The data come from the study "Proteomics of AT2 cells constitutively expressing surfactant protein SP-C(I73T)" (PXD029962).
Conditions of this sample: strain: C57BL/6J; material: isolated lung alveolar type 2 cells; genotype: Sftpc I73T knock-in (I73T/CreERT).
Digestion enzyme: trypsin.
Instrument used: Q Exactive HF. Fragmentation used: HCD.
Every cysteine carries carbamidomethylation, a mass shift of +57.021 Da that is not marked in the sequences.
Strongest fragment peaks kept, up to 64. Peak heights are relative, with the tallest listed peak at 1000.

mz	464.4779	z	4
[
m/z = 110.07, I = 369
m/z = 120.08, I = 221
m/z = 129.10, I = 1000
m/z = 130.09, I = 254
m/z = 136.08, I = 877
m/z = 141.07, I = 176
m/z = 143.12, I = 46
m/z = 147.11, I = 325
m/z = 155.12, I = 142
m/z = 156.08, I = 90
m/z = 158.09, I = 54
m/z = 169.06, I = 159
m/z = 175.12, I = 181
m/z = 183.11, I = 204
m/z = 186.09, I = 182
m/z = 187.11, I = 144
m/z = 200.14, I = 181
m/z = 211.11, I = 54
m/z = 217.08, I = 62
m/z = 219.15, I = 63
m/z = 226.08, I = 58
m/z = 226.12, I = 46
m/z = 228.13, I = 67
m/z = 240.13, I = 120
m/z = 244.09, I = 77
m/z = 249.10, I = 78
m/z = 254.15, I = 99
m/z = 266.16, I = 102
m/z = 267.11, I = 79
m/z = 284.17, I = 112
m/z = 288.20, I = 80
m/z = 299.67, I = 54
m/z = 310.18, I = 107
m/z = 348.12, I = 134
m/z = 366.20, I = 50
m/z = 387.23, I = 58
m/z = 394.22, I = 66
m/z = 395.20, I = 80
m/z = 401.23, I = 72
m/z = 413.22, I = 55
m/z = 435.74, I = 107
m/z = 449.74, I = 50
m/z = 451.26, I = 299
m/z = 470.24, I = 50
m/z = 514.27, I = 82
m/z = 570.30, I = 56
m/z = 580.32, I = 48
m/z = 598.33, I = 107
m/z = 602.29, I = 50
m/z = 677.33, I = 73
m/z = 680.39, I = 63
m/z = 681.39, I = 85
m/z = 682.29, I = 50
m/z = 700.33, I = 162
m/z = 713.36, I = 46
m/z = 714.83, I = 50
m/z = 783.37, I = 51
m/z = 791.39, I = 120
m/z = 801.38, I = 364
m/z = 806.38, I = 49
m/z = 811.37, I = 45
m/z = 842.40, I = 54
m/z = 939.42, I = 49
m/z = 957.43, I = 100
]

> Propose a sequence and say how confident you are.
ANIQDVEKDEDGKEHK
Confidence: 99%

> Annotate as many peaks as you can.
y1	147.11
y2	284.17
y3	413.22
y5	598.33
y5++	299.67
y6	713.36
y7	842.40
y8	957.43
y12++	714.83
b2	186.09
b8++	449.74
y1-H2O	129.10
y1-NH3	130.09
y2-H2O	266.16
y3-H2O	395.20
y5-H2O	580.32
y8-H2O	939.42
b2-NH3	169.06
a2	158.09
H immonium	110.07

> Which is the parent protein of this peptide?
High mobility group nucleosome-binding domain-containing protein 5 (Hmgn5, Q9JL35), residues 127 to 142.

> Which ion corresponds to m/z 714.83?
The signal at m/z 714.83 is annotated y12++: the last 12 residues (DVEKDEDGKEHK), charge 2+.